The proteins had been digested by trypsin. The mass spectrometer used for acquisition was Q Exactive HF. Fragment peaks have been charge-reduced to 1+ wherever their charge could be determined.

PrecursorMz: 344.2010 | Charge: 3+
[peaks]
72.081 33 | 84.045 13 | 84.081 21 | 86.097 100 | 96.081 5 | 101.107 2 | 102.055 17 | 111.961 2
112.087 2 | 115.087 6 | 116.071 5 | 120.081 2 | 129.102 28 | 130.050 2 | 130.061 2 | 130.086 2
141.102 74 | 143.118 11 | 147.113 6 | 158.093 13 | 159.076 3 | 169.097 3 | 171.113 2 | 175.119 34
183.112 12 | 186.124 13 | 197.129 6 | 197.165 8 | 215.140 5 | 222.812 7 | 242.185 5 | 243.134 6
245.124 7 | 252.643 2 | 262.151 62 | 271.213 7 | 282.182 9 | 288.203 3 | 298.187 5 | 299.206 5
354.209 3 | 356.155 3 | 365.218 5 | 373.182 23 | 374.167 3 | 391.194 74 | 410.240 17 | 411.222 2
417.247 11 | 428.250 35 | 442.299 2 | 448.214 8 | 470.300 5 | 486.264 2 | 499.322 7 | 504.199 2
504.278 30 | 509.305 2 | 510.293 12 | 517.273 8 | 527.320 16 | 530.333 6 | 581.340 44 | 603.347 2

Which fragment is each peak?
[(175.12, "y1+"), (262.15, "y2+"), (391.19, "y3+"), (504.28, "y4+"), (252.64, "y4++"), (603.35, "y5+"), (186.12, "b1+"), (299.21, "b2+"), (428.25, "b3+"), (527.32, "b4+"), (158.09, "y1-NH3+"), (245.12, "y2-NH3+"), (373.18, "y3-H2O+"), (374.17, "y3-NH3+"), (486.26, "y4-H2O+"), (282.18, "b2-NH3+"), (141.10, "b2-H2O++"), (410.24, "b3-H2O+"), (411.22, "b3-NH3+"), (509.31, "b4-H2O+"), (510.29, "b4-NH3+"), (271.21, "a2+"), (499.32, "a4+"), (215.14, "internal-IE-CO"), (243.13, "internal-IE"), (72.08, "imm V"), (84.05, "imm E-H2O"), (84.08, "imm K-NH3"), (86.10, "imm L/I"), (101.11, "imm K"), (102.06, "imm E"), (112.09, "imm R-NH3")]

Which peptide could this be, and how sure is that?
[Carbamidomethyl]-KIEVLESR
How sure: 85%
Other candidates: none close

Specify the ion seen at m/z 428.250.
m/z 428.250 represents b3+, namely the first 3 residues (KIE), charge 1+.

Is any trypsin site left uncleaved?
1; cleavage was missed after K1.

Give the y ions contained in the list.
y1, y2, y3, y4 and y5.